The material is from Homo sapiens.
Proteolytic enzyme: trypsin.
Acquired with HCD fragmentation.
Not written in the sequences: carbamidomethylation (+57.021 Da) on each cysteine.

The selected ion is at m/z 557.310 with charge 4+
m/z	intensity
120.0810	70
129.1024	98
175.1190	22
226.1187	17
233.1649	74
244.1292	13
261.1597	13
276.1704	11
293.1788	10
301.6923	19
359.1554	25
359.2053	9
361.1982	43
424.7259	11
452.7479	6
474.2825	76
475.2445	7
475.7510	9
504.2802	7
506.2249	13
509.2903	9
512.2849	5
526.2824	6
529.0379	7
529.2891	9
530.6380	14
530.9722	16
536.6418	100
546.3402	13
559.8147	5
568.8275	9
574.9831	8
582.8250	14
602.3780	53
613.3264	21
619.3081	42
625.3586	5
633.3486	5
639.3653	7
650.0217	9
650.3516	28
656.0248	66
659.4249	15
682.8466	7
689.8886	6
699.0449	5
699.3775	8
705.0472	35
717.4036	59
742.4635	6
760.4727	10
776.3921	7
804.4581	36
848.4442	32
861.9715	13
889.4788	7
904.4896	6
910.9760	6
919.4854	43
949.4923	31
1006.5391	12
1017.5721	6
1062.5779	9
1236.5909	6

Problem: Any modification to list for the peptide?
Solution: None to report.

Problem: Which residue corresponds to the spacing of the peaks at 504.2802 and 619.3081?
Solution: Delta = 115.0279; match: aspartate (D) (residue mass 115.0269).

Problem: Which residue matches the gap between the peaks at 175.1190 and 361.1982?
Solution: The gap is 186.0792, which matches tryptophan (W), residue mass 186.0793.

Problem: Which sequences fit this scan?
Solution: LFKDDIRYLLTMDKLWR
Certainty: very high

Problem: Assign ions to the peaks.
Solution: imm F 120.0810, y1 175.1190, a2 233.1649, b4-NH3²⁺ 244.1292, b2 261.1597, int(FK) 276.1704, y4-NH3²⁺ 293.1788, y4²⁺ 301.6923, int(KDD) 359.1554, y5²⁺ 359.2053, y2 361.1982, y6²⁺ 424.7259, y3 474.2825, y7²⁺ 475.2445, b4 504.2802, int(FKDD) 506.2249, b8²⁺ 526.2824, y16⁴⁺ 529.0379, y16⁴⁺ iso1 529.2891, y12³⁺ 536.6418, int(IRYL) 546.3402, y13³⁺ 574.9831, b9²⁺ 582.8250, y4 602.3780, y14³⁺ 613.3264, b5 619.3081, b10²⁺ 639.3653, y15³⁺ 656.0248, b11²⁺ 689.8886, y16³⁺ 705.0472, y5 717.4036, y12²⁺ 804.4581, y6 848.4442, y13²⁺ 861.9715, y14-NH3²⁺ 910.9760, y14²⁺ 919.4854, y7 949.4923, y8 1062.5779